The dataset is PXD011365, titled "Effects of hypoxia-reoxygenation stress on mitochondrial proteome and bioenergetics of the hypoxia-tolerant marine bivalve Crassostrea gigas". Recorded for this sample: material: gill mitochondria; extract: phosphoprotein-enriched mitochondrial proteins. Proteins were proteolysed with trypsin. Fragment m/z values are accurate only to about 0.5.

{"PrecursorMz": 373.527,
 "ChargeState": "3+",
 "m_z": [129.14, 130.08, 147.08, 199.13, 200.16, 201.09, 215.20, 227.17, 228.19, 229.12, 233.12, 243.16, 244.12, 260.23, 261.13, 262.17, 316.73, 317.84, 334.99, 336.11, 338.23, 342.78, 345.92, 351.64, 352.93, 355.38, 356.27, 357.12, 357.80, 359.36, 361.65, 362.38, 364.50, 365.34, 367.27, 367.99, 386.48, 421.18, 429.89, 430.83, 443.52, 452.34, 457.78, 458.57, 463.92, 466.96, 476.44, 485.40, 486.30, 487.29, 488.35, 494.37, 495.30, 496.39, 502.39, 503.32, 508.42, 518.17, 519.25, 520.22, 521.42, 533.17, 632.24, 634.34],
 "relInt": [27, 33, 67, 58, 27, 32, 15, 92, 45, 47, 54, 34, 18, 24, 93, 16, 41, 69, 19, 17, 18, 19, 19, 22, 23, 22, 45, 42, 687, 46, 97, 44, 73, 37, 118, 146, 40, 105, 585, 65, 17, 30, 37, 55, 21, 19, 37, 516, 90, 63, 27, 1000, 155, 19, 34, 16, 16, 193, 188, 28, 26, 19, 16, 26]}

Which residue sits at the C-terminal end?
K, that is, lysine.

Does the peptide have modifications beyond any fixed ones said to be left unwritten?
No modifications to list.

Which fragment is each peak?
147.08 y1, 261.13 y2, 634.34 y5, 494.37 y8++, 632.24 b5, 316.73 b5++, 130.08 y1-NH3, 233.12 a2, 429.89 y7++ or b7++

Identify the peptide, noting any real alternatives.
MESHFLINK
Match confidence: 99%

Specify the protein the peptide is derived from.
Endoplasmic reticulum-Golgi intermediate compartment protein 1 (A0A8W8J218), residues 116 to 124; it is shared, with other genes numbering 1.

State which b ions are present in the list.
b5.

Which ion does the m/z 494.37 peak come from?
It is y8++ at m/z 494.37: the last 8 residues (ESHFLINK), charge 2+.